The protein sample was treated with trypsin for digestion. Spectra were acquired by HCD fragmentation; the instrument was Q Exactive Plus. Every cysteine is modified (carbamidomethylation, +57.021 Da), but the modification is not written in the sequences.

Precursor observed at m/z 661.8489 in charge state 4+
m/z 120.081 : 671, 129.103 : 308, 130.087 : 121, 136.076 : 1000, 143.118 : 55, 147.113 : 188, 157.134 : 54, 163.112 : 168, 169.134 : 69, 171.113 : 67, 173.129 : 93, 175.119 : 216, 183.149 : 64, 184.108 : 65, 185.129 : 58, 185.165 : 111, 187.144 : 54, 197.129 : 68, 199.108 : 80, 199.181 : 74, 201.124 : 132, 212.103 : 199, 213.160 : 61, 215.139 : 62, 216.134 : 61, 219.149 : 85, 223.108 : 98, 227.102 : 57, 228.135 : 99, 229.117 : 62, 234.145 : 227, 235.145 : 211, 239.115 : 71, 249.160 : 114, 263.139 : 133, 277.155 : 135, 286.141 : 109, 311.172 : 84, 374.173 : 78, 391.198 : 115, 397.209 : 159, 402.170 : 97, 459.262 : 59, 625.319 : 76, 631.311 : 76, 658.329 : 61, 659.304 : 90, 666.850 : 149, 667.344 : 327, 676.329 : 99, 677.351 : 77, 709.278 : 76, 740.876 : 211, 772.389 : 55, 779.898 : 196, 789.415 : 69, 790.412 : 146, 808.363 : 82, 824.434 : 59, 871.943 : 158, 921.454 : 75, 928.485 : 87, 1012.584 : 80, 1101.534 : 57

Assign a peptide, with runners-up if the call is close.
LGDLNYLIYVFPDRPKDEVYSK, probability 99%

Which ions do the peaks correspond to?
120.081: immonium F, 129.103: y_1-H2O, 130.087: y_1-NH3, 136.076: immonium Y, 143.118: a_2, 147.113: y_1, 171.113: b_2, 199.108: y_3^2, 201.124: internal DL-CO, 216.134: y_2-H2O, 228.135: internal LN, 229.117: internal DL, 234.145: y_2, 235.145: internal YV-CO, 249.160: internal YL-CO, 263.139: internal YV, 277.155: internal YL, 286.141: b_3, 391.198: internal LNY, 397.209: y_3, 625.319: y_5, 659.304: b_6-NH3, 667.344: y_11^2, 676.329: b_6, 740.876: y_12^2, 772.389: b_7-NH3, 789.415: b_7, 790.412: y_13^2, 871.943: y_14^2, 928.485: y_15^2

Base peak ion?
m/z 136.076 is labelled immonium Y, which refers to the immonium ion of tyrosine.

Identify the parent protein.
Signal transducer and activator of transcription 5B (STAT5B, P51692), residues 660 to 681.

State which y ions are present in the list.
y1, y2, y3, y5, y11, y12, y13, y14 and y15.